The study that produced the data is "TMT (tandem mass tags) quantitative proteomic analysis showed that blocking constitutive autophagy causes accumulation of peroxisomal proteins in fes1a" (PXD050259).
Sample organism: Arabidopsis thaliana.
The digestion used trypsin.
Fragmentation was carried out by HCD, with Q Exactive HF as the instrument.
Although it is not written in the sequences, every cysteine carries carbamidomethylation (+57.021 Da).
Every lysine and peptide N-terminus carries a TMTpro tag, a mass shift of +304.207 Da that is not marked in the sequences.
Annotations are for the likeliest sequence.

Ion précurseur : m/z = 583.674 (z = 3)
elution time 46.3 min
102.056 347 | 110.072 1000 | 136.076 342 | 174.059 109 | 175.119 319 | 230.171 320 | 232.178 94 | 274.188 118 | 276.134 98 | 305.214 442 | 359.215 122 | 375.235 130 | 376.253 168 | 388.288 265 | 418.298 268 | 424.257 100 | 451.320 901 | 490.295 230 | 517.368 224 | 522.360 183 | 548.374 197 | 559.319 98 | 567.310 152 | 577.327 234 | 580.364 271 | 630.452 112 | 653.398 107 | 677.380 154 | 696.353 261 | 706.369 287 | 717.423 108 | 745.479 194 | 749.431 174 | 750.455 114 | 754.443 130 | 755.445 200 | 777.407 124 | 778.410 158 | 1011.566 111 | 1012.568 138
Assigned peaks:
- 451.320: y1
- 580.364: y2
- 717.423: y3
- 359.215: y3(2+)
- 418.298: b1
- 517.368: b2
- 630.452: b3
- 745.479: b4
- 102.056: immonium E
- 110.072: immonium H
- 305.214: tag ion
Putative peptide: IVLDESAHEK
Confidence in the match: 0.99
Modifications: only the fixed ones
Matched intensity: 44%
Backbone bonds with an ion: 7 of 9
Observed mass: 1748.000 Da
Order not fixed by the main ion series: E5-A7